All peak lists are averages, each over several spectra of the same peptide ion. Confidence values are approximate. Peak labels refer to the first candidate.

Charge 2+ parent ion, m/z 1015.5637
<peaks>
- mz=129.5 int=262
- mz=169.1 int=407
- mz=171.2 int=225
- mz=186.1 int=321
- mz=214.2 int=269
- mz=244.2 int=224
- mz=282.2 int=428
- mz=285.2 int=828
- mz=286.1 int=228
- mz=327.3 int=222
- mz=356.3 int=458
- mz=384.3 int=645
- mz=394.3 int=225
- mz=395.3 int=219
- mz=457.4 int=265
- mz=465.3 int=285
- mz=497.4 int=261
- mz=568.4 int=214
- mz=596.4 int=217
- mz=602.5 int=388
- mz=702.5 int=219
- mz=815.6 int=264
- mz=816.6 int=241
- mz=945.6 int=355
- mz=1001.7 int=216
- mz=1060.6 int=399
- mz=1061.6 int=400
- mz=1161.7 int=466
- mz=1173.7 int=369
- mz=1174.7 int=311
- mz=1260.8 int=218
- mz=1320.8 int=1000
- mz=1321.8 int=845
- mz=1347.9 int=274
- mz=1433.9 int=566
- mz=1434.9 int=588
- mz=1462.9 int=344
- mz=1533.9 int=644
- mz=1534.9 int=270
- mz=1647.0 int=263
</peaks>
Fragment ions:
702.5: y6
815.6: y7 +L
1001.7: y9 +SV
1161.7: y10 +C[Carbamidomethyl]
1260.8: y11 +V
1347.9: y12 +S
1462.9: y13 +D
1533.9: y14 +A
1647.0: y15 +I
171.2: b2 +AV
285.2: b3 +N
384.3: b4 +V
497.4: b5 +I
568.4: b6 +A
457.4: y4-NH3
356.3: a4 or y3-NH3
1534.9: y14 isotope
Peptide candidates:
1) AVNVIADSVC[Carbamidomethyl]SVLLDTIIK, probability 0.99
Monoisotopic mass: 2029.1129 Da | Share of listed intensity explained: 41% | Bonds covered: 11 of 18

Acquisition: Sample source (organism): Zea mays. Fragmentation method: HCD. Fragment m/z values are accurate only to about 0.5.